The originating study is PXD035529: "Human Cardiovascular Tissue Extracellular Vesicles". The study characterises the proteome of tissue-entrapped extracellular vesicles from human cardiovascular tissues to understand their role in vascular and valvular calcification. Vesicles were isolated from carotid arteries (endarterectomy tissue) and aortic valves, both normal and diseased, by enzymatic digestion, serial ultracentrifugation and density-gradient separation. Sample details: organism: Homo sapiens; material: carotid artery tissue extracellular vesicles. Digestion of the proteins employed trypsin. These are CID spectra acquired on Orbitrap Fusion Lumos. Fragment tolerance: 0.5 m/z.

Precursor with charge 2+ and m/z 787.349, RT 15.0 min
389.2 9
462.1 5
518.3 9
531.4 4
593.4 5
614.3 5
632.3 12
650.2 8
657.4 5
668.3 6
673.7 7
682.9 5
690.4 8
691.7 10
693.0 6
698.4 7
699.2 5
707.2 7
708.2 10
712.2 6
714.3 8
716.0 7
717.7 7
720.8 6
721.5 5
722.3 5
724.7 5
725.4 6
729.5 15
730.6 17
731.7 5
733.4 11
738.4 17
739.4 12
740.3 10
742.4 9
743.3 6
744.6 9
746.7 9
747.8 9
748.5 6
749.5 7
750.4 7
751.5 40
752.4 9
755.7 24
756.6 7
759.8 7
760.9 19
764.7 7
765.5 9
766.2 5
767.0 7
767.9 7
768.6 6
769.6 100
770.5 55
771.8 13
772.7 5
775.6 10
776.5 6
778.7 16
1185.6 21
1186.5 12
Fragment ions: no assignments
Potential peptides: unknown
Precursor neutral mass: 1572.683 Da